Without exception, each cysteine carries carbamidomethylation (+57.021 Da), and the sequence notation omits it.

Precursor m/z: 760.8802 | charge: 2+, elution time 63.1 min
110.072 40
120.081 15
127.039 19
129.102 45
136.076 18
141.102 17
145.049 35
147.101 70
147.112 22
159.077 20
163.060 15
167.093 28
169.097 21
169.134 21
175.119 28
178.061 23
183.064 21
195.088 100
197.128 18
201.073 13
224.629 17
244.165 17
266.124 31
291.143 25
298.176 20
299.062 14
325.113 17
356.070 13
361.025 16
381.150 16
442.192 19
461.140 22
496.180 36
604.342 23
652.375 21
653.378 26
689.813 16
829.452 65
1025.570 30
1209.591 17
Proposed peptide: GHADDPVPQGPFGVK 99%
Modified residues: none
Chemical formula: C68H101N19O21
Calculated monoisotopic mass: 1519.7419 Da
Matched intensity: 43%
Bonds covered: 7 of 14
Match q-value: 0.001
Source protein: EFHB C-terminal EF-hand domain-containing protein (CHLRE_18g749947v5, A0A2K3CNK8)
Position in protein: 55-69
Protein's organism: Chlamydomonas reinhardtii
Neutral mass: 1519.746 Da
Annotation: 110.072 immonium H; 120.081 immonium F; 129.102 y1-18; 147.112 y1; 167.093 a2; 195.088 b2; 266.124 b3; 381.150 b4; 496.180 b5; 604.342 y6; 829.452 y8; 1025.570 y10

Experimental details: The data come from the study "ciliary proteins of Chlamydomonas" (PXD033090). The material is from Chlamydomonas reinhardtii. The sample: strain: 21gr (CC-1690, mt+); genotype: wild type; material: cilia. The protein sample was treated with trypsin for digestion. Spectra were acquired by HCD fragmentation; the instrument was Q Exactive HF.